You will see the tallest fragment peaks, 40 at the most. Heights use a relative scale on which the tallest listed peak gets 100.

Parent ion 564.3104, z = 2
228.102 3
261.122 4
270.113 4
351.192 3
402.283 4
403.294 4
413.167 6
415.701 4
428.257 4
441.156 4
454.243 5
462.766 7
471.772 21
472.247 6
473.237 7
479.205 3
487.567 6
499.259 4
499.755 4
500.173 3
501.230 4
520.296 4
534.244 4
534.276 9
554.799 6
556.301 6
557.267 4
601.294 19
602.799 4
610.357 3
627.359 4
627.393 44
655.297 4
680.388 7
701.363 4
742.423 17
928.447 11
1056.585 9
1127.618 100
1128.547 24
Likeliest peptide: ANSLDPQKVR
Conf.: 99%
Next best: none
Chemical formula: C47H82N16O16 | Calculated monoisotopic mass: 1126.6095 Da | Error: -2.9 ppm | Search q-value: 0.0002 | Source protein: Leu/Ile/Val-binding protein homolog 5 (BruAb2_1129, Q576D4) | Protein positions: 337-346 | Organism: Brucella abortus | Observed mass: 1126.606 Da
Marked peaks: 402.283 is y3 | 428.257 is y7++ | 462.766 is y8-H2O++ | 471.772 is y8++ | 473.237 is a5 | 501.230 is b5 | 627.393 is y5 | 742.423 is y6 | 1056.585 is y9 | 1127.618 is prec

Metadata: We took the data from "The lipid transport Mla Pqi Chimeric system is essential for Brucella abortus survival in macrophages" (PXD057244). The specimen is from Brucella abortus. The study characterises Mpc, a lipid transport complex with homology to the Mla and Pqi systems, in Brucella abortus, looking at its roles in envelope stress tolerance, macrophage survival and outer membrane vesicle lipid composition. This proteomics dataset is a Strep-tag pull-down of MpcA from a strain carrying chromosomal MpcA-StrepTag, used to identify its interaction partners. Recorded for this sample: material: cell lysate; extract: Strep-tag affinity pull-down of MpcA (MagStrep XT beads). Protein digestion was performed with trypsin. Mass spectrometer: timsTOF Pro.